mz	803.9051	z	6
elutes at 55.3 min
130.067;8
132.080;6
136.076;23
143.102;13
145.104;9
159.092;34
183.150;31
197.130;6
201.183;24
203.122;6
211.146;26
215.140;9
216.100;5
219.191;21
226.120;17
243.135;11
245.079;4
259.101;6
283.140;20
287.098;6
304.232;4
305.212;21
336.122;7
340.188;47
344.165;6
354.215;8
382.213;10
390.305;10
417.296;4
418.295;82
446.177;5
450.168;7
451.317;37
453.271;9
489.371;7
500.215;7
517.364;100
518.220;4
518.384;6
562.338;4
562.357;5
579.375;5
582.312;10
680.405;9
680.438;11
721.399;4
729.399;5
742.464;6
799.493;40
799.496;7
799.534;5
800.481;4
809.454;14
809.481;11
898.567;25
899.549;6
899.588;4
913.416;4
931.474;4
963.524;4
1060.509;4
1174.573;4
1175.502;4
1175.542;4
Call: (itraq8)-IVPQGVPLEIEFSDENPLEC(cam)ASSSQWMVYGDNIETQK(itraq8) [0.90]
Chemical formula: C198[13C]14H329N51[15N]2O70S2
Monoisotopic mass: 4817.3666 Da
Precursor mass error: +4.2 ppm
Matched intensity: 56%
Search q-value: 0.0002
Protein match: Uncharacterized protein (Ahy_B05g074259, A0A444YYC7)
Position in protein: 103-139
Measured neutral mass: 4817.387 Da
Peak annotations:
130.067;8 unassigned
132.080;6 unassigned
136.076;23 imm Y
143.102;13 unassigned
145.104;9 unassigned
159.092;34 imm W
183.150;31 unassigned
197.130;6 unassigned
201.183;24 unassigned
203.122;6 unassigned
211.146;26 unassigned
215.140;9 LE-28 internal
216.100;5 unassigned
219.191;21 unassigned
226.120;17 PQ internal
243.135;11 LE internal
245.079;4 DE internal
259.101;6 unassigned
283.140;20 PQG internal
287.098;6 GDN internal
304.232;4 unassigned
305.212;21 intact tag
336.122;7 unassigned
340.188;47 PLE internal
344.165;6 unassigned
354.215;8 unassigned
382.213;10 unassigned
390.305;10 a1
417.296;4 unassigned
418.295;82 b1
446.177;5 unassigned
450.168;7 unassigned
451.317;37 y1
453.271;9 PLEI internal
489.371;7 a2
500.215;7 PLEC(cam) internal
517.364;100 b2
518.220;4 unassigned
518.384;6 unassigned
562.338;4 unassigned
562.357;5 unassigned
579.375;5 y2
582.312;10 PLEIE internal
680.405;9 unassigned
680.438;11 unassigned
721.399;4 unassigned
729.399;5 unassigned
742.464;6 unassigned
799.493;40 unassigned
799.496;7 b5
799.534;5 unassigned
800.481;4 unassigned
809.454;14 unassigned
809.481;11 unassigned
898.567;25 b6
899.549;6 unassigned
899.588;4 unassigned
913.416;4 unassigned
931.474;4 unassigned
963.524;4 unassigned
1060.509;4 unassigned
1174.573;4 unassigned
1175.502;4 unassigned
1175.542;4 unassigned

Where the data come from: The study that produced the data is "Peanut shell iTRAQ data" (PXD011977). The sample under study is from Arachis hypogaea. Recorded for this sample: run type: fraction series; material: shell; extract: high-pH reversed-phase peptide fraction; itraq channels: mixed treatment conditions. Enzyme used for proteolysis: trypsin. Analysis was carried out on TripleTOF 5600.